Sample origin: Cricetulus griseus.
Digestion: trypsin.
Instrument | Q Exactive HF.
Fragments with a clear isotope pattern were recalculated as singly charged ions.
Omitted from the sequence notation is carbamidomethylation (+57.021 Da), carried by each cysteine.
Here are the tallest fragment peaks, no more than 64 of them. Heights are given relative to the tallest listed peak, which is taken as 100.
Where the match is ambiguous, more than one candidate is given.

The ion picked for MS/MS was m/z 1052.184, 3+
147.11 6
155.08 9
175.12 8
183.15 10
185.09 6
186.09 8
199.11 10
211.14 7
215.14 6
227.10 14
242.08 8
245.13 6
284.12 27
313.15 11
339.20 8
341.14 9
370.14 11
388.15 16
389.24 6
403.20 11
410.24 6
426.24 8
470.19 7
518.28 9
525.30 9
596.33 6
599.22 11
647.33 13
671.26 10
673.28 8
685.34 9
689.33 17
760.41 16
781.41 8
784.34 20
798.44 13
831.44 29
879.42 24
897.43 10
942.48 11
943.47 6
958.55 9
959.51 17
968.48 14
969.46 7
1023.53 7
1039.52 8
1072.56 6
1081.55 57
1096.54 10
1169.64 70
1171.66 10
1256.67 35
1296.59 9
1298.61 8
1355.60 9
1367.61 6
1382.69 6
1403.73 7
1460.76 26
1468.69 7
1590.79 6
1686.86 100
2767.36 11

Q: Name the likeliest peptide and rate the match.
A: AGGSDPGEGEEGKIALPEGFSPIQALEELEK
Estimated probability: 99%

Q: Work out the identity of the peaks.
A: [(147.11, "y1"), (389.24, "y3"), (518.28, "y4"), (647.33, "y5"), (760.41, "y6"), (831.44, "y7"), (959.51, "y8"), (1169.64, "y10"), (1256.67, "y11"), (1403.73, "y12"), (1460.76, "y13"), (1686.86, "y15"), (2767.36, "y26"), (186.09, "b3"), (388.15, "b5"), (671.26, "b8"), (1355.60, "b15"), (1468.69, "b16"), (942.48, "y8-NH3"), (370.14, "b5-H2O"), (155.08, "int PG"), (183.15, "int LP-CO"), (185.09, "int SP"), (199.11, "int PE-CO"), (211.14, "int LP"), (227.10, "int PE"), (284.12, "int PGE"), (339.20, "int PIQ"), (410.24, "int PIQA"), (426.24, "int SPIQ"), (470.19, "int PGEGE")]

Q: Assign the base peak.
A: m/z 1686.86 = y15; the last 15 residues (PEGFSPIQALEELEK), charge 1+.

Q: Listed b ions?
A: b3, b5, b8, b15 and b16.

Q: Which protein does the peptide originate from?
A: WD repeat-containing protein 81 (Wdr81, A0A9J7GD94), residues 702 to 732.